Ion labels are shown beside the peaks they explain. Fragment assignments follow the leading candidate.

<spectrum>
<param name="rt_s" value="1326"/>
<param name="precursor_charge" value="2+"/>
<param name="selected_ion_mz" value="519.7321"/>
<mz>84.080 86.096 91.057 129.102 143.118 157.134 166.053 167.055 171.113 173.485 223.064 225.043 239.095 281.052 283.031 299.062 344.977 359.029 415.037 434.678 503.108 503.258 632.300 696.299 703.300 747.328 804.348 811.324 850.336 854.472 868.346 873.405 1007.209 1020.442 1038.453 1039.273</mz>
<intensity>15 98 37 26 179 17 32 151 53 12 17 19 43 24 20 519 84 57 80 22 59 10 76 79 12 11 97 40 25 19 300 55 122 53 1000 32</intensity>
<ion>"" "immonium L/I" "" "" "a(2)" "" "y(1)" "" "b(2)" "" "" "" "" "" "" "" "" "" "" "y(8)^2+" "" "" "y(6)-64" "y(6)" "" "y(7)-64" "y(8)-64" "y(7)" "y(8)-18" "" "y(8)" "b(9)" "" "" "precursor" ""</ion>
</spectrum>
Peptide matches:
* GLGDSRTGEM[Oxidation] | 90%
Modifications: oxidation on M10
Monoisotopic mass: 1037.4448 Da
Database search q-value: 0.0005
Protein match: DNA-directed RNA polymerase III subunit RPC4 (POLR3D, P05423)
Residues: 364-373
Observed mass: 1037.450 Da

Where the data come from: Sample from Homo sapiens. Sample conditions: run type: fraction series; strain: SK-N-MC expressing HLA-A*02:01; material: cells; health: Ewing sarcoma; treatment: untreated; extract: HLA class I peptides (bb7.2 immunoprecipitation); fraction: 1. Prep note: protease digestion skipped. Spectra from Orbitrap Fusion.